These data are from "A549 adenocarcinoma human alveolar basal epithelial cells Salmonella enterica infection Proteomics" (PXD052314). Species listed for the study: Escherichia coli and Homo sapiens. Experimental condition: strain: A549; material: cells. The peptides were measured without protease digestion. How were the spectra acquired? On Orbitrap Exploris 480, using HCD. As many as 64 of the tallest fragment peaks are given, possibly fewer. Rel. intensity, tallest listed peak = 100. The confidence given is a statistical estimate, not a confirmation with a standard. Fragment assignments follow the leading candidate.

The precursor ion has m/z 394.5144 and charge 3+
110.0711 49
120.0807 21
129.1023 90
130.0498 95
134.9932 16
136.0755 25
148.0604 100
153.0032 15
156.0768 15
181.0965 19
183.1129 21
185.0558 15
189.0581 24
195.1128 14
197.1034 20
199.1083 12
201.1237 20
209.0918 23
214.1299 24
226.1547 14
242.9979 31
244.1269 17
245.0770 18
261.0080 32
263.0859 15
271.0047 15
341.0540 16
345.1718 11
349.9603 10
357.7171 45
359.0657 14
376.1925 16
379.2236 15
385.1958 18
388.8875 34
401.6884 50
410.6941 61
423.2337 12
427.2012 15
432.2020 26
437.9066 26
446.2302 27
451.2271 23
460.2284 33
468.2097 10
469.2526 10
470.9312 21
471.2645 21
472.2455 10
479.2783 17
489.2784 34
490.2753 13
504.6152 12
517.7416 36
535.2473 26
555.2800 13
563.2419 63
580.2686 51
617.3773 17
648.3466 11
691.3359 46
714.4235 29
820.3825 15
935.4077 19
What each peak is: 148.0604 -> y1 | 263.0859 -> y2 | 214.1299 -> b2 | 345.1718 -> b3 | 432.2020 -> b4 | 563.2419 -> b5 | 691.3359 -> b6 | 820.3825 -> b7 | 410.6941 -> b7(2+) | 460.2284 -> b8(2+) | 517.7416 -> b9(2+) | 130.0498 -> y1-H2O | 245.0770 -> y2-H2O | 197.1034 -> b2-NH3 | 401.6884 -> b7-H2O(2+) | 451.2271 -> b8-H2O(2+) | 535.2473 -> a5
Possible peptides: {"GRMSMKEVDE": "confident"}
Mods: none; Elemental formula: C46H80N14O18S2; Calculated mass: 1180.5216 Da; Mass error: -0.2 ppm; Share of listed intensity explained: 39%; Bonds covered: 8 of 9; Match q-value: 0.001; Precursor neutral mass: 1180.521 Da; Residues whose order the peaks leave open: G1-R2